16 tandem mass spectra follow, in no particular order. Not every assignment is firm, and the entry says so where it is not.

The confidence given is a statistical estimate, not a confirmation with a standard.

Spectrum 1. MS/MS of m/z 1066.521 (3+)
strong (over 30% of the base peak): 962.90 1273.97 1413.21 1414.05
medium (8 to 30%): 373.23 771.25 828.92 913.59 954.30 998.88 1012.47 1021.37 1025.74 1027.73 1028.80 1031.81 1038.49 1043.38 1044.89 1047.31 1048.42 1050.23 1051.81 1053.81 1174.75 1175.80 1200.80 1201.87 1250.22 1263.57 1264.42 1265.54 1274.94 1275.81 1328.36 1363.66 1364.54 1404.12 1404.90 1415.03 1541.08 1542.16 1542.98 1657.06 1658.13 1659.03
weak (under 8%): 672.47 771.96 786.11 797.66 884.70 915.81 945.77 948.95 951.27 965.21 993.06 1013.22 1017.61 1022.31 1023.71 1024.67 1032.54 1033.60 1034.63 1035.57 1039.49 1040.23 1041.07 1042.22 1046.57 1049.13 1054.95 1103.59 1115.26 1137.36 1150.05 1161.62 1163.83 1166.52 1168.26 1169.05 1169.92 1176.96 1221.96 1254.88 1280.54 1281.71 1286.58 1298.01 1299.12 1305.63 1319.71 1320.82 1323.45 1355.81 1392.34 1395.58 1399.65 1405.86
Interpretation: unidentified

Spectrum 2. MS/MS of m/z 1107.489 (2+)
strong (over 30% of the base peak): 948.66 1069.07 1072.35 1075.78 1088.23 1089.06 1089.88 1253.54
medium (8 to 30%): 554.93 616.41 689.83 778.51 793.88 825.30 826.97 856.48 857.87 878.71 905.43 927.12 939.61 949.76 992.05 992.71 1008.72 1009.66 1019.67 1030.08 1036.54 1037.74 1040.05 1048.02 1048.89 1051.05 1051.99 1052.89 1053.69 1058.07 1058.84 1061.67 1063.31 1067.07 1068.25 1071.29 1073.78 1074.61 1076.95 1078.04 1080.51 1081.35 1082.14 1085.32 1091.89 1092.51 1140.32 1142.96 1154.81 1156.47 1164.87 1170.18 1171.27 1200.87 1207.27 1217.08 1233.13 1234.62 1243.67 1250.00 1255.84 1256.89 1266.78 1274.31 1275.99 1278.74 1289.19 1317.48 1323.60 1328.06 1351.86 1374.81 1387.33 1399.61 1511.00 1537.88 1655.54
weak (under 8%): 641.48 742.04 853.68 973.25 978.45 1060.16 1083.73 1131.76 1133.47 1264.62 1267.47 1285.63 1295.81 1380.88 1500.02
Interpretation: no confident match

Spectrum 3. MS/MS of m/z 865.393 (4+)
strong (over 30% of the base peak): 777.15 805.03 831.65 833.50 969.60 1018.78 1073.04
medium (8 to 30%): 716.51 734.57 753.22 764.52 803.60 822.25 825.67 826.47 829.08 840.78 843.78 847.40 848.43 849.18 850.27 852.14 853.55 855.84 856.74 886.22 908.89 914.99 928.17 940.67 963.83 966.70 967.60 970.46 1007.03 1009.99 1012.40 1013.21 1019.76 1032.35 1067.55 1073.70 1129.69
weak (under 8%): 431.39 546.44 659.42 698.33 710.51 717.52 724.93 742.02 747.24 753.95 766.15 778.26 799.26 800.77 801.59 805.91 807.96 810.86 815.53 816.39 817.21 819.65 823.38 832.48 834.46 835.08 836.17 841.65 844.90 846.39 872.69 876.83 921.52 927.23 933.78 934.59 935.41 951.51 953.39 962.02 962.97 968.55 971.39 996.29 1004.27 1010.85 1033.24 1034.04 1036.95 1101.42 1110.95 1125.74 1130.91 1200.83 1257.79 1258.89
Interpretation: GALYFSGEHTHEHYN(deam)GYVHGAYYSGIDAANR at M+1 - 55%; else GALYFSGEHTHEHYNGYVHGAYYSGIDAANR at M+2 - 35%
Either deamidation, or the instrument picked a heavier isotope.
Peak annotations (top candidate):
431.39,y4
546.44,y5
659.42,y6
716.51,y7
777.15,b21+++
803.60,y8
825.67,b8
829.08,y15++
831.65,b22+++
914.99,y17++ or b24+++
940.67,y25+++
966.70,y9
967.60,y9 13C
969.60,y26+++
1018.78,y27+++
1073.04,y28+++
1257.79,y12
1258.89,y12 13C

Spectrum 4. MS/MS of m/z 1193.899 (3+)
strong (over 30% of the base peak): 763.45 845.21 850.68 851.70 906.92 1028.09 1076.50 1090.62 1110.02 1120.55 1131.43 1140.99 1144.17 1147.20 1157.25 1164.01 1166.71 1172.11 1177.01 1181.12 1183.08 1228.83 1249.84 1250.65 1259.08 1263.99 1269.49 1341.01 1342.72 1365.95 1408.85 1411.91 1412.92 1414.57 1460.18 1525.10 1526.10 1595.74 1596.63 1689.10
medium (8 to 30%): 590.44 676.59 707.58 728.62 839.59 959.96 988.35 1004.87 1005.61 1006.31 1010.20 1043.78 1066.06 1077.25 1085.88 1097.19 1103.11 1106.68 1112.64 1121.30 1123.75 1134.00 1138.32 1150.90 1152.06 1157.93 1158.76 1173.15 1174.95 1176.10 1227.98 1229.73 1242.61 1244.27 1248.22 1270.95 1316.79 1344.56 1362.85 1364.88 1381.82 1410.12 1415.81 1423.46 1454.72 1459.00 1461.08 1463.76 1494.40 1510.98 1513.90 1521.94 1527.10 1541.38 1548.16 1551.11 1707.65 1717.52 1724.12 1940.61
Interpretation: SPYFQSFEQIIALYDDGIELGQDVSSTNANEK at M+1 - 55%; else SPYFQSFEQ(deam)IIALYDDGIELGQDVSSTNANEK - 10%; else SPYFQ(deam)SFEQIIALYDDGIELGQDVSSTNANEK - 5%; else SPYFQSFEQIIALYDDGIELGQ(deam)DVSSTNANEK - 5%
Peak annotations (top candidate):
676.59,y6
839.59,b7-H2O
850.68,y8
851.70,y8 13C
988.35,b17++
1028.09,y19++
1177.01,y22++
1249.84,y12
1250.65,y12 13C
1341.01,b11
1362.85,y13
1408.85,b25++
1411.91,b12
1412.92,b12 13C
1525.10,b13
1526.10,b13 13C
1551.11,b28-H2O++
1595.74,b29++

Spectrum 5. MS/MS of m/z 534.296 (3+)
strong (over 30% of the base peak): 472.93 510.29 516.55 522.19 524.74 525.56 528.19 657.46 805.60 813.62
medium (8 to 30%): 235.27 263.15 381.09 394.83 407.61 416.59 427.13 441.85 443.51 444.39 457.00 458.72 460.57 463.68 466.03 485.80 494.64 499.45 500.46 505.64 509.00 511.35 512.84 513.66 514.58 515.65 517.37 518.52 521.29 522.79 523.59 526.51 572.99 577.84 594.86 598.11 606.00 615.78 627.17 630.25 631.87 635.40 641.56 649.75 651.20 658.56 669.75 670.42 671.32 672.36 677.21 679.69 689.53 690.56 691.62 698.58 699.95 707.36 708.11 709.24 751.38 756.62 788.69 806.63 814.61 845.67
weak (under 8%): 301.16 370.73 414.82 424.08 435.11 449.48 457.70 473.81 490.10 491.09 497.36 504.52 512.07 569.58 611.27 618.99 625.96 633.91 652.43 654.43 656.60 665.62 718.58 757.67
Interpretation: KW(diox)ITQVGVENIGPK - 85%
Calculated monoisotopic mass: 1599.8621 Da
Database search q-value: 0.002
Peak annotations:
301.16,y3
407.61,y8++
457.00,y9++
472.93,b8++
510.29,y5-H2O
511.35,y5-H2O 13C
528.19,y5
651.20,b11++
657.46,y6
658.56,y6 13C
679.69,b12++
689.53,b5
756.62,y7
757.67,y7 13C
788.69,b6
813.62,y8
814.61,y8 13C
845.67,b7

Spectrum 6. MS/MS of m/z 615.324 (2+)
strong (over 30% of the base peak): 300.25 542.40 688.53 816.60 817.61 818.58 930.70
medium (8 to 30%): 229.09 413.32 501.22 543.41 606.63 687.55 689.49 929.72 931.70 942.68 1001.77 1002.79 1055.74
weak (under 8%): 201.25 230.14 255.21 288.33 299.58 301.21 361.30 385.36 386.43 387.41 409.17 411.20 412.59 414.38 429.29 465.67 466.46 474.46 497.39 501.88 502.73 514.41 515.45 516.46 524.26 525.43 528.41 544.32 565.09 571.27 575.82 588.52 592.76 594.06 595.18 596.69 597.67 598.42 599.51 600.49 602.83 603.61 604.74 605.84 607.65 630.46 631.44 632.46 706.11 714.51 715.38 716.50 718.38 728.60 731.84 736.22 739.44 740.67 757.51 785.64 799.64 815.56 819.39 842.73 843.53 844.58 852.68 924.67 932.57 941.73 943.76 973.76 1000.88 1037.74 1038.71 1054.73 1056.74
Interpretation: DLAIEGN(deam)EVIR - 50%; else DLALEGN(deam)EVIR - 50%
Leucine and isoleucine cannot be told apart here.
Peak annotations (top candidate):
201.25,a2
229.09,b2
288.33,y2
300.25,b3
385.36,a4
387.41,y3
413.32,b4
414.38,b4 13C
501.22,y9++
514.41,a5
516.46,y4
542.40,b5
543.41,b5 13C
599.51,b6
600.49,b6 13C
606.63,parent-H2O++
631.44,y5
632.46,y5 13C
688.53,y6
689.49,y6 13C
817.61,y7
818.58,y7 13C
843.53,b8
844.58,b8 13C
924.67,b9-H2O
930.70,y8
931.70,y8 13C
942.68,b9
943.76,b9 13C
1001.77,y9
1002.79,y9 13C
1038.71,b10-NH3
1055.74,b10
1056.74,b10 13C

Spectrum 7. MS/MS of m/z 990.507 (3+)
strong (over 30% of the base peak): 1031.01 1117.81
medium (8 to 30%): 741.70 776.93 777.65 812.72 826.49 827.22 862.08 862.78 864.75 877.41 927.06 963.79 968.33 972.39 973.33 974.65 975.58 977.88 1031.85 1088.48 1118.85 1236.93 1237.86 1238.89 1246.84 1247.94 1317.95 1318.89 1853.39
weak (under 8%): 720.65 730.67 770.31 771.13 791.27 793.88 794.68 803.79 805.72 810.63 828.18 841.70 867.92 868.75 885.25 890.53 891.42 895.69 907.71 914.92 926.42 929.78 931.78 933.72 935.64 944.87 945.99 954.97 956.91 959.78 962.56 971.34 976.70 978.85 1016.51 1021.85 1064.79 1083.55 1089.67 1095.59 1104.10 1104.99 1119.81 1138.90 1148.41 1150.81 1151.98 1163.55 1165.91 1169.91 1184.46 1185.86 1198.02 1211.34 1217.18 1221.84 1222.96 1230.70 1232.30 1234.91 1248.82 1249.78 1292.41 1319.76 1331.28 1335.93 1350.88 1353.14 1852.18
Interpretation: unassigned

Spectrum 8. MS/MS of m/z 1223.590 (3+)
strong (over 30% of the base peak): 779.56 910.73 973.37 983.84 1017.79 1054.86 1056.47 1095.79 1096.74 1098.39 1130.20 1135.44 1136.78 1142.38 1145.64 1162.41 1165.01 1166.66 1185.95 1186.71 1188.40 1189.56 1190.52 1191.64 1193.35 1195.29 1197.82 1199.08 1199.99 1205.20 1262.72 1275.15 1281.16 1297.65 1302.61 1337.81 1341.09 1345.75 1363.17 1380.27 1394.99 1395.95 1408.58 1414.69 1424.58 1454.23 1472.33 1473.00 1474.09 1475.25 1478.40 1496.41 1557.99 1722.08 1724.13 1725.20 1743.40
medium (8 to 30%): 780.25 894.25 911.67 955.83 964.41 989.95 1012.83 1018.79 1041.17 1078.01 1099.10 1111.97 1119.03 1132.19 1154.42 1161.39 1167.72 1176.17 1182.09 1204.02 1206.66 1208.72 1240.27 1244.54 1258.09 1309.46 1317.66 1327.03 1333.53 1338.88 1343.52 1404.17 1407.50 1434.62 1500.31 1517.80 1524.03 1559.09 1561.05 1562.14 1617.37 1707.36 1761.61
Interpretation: ILPITSTGAYGAEAQSYGTSAAYGGGQGQSYGQQTVK at M+1 - 70%; else ILPITSTGAYGAEAQ(deam)SYGTSAAYGGGQGQSYGQQTVK - 5%
Peak annotations (top candidate):
894.25,y18++
910.73,y8
911.67,y8 13C
973.37,y20++
1017.79,b10
1018.79,b10 13C
1054.86,y21++
1056.47,b22++
1095.79,y10
1096.74,y10 13C
1098.39,y22++
1162.41,y23++
1197.82,y24++
1337.81,y13
1338.88,y13 13C
1394.99,y14
1395.95,y14 13C
1474.09,b15
1475.25,b15 13C
1557.99,y15
1559.09,y15 13C
1561.05,b16
1562.14,b16 13C
1724.13,b17
1725.20,b17 13C
1761.61,b36++

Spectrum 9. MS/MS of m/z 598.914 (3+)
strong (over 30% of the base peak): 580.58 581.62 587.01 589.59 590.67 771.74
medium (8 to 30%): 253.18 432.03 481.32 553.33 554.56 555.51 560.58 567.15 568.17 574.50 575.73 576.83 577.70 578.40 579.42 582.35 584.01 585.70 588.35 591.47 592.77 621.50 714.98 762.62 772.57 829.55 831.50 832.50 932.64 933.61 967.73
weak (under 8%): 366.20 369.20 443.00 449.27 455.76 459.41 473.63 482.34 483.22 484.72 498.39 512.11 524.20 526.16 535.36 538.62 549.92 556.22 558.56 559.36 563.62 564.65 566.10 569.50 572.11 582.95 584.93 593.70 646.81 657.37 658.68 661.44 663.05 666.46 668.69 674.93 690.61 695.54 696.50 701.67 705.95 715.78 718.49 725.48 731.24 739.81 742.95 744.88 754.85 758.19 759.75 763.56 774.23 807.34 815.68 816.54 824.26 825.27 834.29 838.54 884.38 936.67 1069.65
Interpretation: DHLDDEHTYDYNEK at M+1 - 99%
Calculated monoisotopic mass: 1792.7176 Da
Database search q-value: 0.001
Peak annotations:
253.18,b2
366.20,b3
432.03,b7++
481.32,b4
553.33,y4
560.58,y13+++
578.40,b5-H2O
579.42,b5-H2O 13C
592.77,parent-H2O+++
621.50,b10++
714.98,y11++
725.48,b6
762.62,y12-H2O++
771.74,y12++
831.50,y6
932.64,y7
933.61,y7 13C
1069.65,y8

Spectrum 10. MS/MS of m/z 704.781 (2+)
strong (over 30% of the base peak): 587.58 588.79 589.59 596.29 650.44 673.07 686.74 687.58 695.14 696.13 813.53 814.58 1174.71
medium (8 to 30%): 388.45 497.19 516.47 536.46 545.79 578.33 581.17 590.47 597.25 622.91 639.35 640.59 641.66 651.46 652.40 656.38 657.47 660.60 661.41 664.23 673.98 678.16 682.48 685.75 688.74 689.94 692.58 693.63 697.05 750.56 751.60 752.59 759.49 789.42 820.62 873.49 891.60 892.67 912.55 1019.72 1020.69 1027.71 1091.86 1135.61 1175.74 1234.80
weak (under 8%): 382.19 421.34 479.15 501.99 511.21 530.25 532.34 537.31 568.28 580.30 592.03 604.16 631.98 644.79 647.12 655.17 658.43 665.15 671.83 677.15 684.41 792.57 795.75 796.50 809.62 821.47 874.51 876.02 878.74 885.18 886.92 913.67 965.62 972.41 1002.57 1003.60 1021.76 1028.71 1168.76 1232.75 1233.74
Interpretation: SMM(diox)DVYNDM(ox)VR - 55%; else SM(diox)MDVYNDM(ox)VR - 30%
The doubt is over which residue is modified.
Peak annotations (top candidate):
382.19,b3
421.34,y3
497.19,b4
536.46,y4
537.31,y4 13C
578.33,b5-H2O
596.29,b5
597.25,b5 13C
650.44,y5
651.46,y5 13C
661.41,y10++
759.49,b6
796.50,y6-NH3
813.53,y6
814.58,y6 13C
873.49,b7
874.51,b7 13C
912.55,y7
913.67,y7 13C
1027.71,y8
1028.71,y8 13C
1135.61,b9

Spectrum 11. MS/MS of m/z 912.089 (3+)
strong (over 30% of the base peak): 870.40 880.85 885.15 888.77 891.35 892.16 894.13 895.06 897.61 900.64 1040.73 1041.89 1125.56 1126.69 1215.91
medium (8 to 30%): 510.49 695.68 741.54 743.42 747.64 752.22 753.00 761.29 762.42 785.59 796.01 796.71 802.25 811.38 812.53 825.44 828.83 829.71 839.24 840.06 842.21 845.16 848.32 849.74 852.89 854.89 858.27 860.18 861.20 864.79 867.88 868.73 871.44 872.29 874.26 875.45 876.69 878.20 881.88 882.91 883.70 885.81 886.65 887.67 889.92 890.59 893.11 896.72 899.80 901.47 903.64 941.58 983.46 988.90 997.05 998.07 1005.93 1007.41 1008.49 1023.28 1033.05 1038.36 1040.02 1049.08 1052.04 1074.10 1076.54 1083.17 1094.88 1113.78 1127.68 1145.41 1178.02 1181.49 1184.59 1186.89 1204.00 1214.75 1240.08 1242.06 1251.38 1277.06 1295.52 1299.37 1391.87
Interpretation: QEEVPAAHGQESSGLSSGLESSGFESK - 55%
Peak annotations:
741.54,y7
870.40,y8
871.44,y8 13C
876.69,b18++
983.46,y9
1076.54,y22++
1186.89,b24++
1214.75,y12
1251.38,b25++

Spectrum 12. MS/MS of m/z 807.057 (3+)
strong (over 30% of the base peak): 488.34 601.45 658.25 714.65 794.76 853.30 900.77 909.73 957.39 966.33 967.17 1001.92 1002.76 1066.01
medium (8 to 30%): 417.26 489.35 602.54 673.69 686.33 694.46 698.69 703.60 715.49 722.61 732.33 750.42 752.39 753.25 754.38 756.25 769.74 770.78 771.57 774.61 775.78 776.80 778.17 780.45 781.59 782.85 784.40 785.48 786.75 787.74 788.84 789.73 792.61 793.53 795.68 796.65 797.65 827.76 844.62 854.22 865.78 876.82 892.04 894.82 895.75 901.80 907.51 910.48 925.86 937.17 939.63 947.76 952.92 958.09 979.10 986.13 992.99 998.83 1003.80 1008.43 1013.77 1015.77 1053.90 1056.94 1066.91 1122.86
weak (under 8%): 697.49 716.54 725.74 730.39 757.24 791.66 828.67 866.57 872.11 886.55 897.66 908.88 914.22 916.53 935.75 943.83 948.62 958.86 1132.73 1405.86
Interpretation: SSDVDGEKDQASWGELLLAQNR at M+1 - 65%; else SSDVDGEKDQ(deam)ASWGELLLAQNR - 25%
Either deamidation, or the instrument picked a heavier isotope.
Source protein: Uncharacterized protein GLT1-2 (GLT1-2, D8QQI7)
Peak annotations (top candidate):
417.26,y3
488.34,y4
489.35,y4 13C
601.45,y5
602.54,y5 13C
697.49,y6-NH3
703.60,b13++
714.65,y6
715.49,y6 13C
796.65,b15++
827.76,y7
828.67,y7 13C
853.30,b16++
900.77,b17-H2O++
909.73,b17++
916.53,b9-NH3
939.63,y8-NH3
958.09,y17++
966.33,b18++
1001.92,b19++
1013.77,y9
1015.77,y18++
1122.86,y20++ or b21++
1132.73,b11
1405.86,b13

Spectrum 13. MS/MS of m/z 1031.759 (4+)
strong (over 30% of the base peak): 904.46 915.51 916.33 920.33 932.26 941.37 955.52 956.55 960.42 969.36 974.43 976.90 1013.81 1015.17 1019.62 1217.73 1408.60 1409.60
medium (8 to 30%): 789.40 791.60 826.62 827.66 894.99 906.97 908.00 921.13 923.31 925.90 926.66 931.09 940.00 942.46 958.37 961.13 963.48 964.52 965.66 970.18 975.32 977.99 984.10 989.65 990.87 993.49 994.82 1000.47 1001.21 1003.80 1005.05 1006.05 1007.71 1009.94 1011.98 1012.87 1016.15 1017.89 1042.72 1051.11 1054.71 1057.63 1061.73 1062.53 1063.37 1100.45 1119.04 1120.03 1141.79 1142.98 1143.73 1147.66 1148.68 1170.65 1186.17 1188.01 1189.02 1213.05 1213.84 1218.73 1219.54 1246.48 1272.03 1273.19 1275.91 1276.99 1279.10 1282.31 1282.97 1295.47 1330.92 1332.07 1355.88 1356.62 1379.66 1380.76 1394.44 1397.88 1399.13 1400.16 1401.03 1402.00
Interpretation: NLHLVKPYM(ox)VAVQSANVAAVNEALNELYVEEEDYDR at M+2 - 35%; else NLHLVKPYM(ox)VAVQSANVAAVN(deam)EALNELYVEEEDYDR at M+1 - 10%; else N(deam)LHLVKPYM(ox)VAVQSANVAAVNEALNELYVEEEDYDR at M+1 - 10%; else NLHLVKPYM(ox)VAVQSAN(deam)VAAVNEALNELYVEEEDYDR at M+1 - 5%
Either deamidation, or the instrument picked a heavier isotope.
Peak annotations (top candidate):
826.62,y6
827.66,y6 13C
941.37,b17++
955.52,y7
956.55,y7 13C
965.66,b8
976.90,b18++
1054.71,y8
1061.73,b20++
1119.04,b21++
1217.73,y9
1218.73,y9 13C
1282.97,b11

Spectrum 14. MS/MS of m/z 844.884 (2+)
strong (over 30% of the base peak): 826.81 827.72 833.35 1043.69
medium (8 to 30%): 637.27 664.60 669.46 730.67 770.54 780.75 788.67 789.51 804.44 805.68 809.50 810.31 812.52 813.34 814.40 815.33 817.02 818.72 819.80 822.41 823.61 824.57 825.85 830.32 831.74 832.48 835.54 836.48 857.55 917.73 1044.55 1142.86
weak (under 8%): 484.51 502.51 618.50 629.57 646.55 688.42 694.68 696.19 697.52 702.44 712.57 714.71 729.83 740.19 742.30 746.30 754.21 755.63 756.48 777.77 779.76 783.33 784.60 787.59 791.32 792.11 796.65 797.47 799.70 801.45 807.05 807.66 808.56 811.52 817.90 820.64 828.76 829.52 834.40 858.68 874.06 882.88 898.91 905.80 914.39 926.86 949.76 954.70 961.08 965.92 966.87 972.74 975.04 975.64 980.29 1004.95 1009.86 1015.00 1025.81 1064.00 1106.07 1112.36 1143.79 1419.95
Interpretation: PGDNYVWSTGGSSFSK - 80%
Peak annotations:
618.50,a6
646.55,b6
669.46,y7
770.54,y8
804.44,a7
815.33,b7-NH3
832.48,b7
857.55,y9
858.68,y9 13C
1043.69,y10
1044.55,y10 13C
1142.86,y11
1143.79,y11 13C

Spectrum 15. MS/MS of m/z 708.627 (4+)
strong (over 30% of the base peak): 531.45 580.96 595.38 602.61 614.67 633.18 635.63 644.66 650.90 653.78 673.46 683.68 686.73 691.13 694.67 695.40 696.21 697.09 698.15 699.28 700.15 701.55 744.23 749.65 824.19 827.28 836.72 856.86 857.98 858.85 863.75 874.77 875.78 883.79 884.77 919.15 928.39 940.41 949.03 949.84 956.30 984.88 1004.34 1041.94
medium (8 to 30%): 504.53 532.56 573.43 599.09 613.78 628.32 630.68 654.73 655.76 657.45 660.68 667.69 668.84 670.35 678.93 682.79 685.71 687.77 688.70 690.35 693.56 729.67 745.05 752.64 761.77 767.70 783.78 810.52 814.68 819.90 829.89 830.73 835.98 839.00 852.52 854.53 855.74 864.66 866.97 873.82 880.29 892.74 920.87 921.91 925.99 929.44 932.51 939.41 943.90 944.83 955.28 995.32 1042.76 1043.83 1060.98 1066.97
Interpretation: IKPSVGHEPFQLYSSPSLNFAGVIDK at M+1 - 60%
Peak annotations:
531.45,y5
532.56,y5 13C
602.61,y6
749.65,y7 or y14++
863.75,y8
864.66,y8 13C
928.39,b17++
943.90,y17++
984.88,b18++
1041.94,b19++

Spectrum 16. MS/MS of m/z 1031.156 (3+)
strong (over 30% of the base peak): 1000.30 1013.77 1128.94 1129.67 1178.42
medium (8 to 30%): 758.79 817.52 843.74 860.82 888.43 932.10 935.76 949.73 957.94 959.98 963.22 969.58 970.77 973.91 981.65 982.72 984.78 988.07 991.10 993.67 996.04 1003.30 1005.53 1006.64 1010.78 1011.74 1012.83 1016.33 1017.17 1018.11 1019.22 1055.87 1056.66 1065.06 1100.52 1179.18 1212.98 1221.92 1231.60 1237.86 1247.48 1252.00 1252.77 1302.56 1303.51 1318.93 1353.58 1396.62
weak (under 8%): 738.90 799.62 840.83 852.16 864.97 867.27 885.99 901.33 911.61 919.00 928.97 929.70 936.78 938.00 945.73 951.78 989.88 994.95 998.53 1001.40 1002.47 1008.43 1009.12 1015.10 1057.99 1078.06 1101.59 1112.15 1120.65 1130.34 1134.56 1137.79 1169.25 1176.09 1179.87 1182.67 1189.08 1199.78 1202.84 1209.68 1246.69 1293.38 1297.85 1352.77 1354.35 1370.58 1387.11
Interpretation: SVLSTTFVGAEEPQEPEAPKPDDDEQ(deam)FK - 50%; else SVLSTTFVGAEEPQ(deam)EPEAPKPDDDEQFK - 20%
Peak annotations (top candidate):
817.52,b8-H2O
1000.30,y17++
1065.06,y18++
1100.52,y19++
1128.94,y20++
1178.42,y21++
1212.98,b23++
1252.00,y22++
1302.56,y23++
1396.62,y25++

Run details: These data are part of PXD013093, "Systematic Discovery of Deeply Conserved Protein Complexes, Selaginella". Sampled organism(s): Selaginella moellendorffii. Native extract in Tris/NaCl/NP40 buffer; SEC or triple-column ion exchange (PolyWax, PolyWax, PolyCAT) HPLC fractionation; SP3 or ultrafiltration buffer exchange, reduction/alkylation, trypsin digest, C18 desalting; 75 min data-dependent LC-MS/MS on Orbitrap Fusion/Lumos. enzyme=trypsin. Measured on Orbitrap Fusion Lumos. Fragment masses are of low resolution, good to about 0.5 m/z.